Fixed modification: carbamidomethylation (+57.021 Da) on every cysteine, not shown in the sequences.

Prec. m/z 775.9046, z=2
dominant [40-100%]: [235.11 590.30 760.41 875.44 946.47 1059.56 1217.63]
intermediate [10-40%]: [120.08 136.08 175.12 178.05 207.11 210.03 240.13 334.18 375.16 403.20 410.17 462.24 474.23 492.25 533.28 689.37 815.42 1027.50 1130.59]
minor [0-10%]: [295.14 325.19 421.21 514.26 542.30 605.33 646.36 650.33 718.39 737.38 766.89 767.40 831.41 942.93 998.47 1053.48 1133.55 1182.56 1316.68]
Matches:
* AYVSAIADAVGATWR, 0.99
Precursor error: +3.7 ppm
Bonds covered: 12 of 14
Protein: Peptidase A1 domain-containing protein (asp-2, Q86NE0)
Taxon: Caenorhabditis elegans
Precursor neutral mass: 1549.795 Da
Order not shown by the fragments: A1-Y2, T13-W14
Marked peaks: 175.12: y1; 462.24: y3; 533.28: y4; 590.30: y5; 689.37: y6; 760.41: y7; 875.44: y8; 946.47: y9; 1059.56: y10; 1130.59: y11; 1217.63: y12; 235.11: b2; 334.18: b3; 421.21: b4; 492.25: b5; 605.33: b6; 650.33: y13-NH3 2+; 403.20: b4-H2O; 474.23: b5-H2O; 207.11: a2; 766.89: precursor-H2O 2+; 136.08: imm(Y); 767.40: precursor-H2O 2+ M+1

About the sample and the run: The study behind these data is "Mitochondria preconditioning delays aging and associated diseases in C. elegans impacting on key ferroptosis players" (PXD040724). Taxonomy: Caenorhabditis elegans. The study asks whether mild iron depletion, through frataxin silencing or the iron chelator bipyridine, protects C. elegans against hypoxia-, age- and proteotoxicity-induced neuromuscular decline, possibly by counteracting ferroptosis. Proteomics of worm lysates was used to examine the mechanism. The sample was digested using trypsin. Spectra from Q Exactive.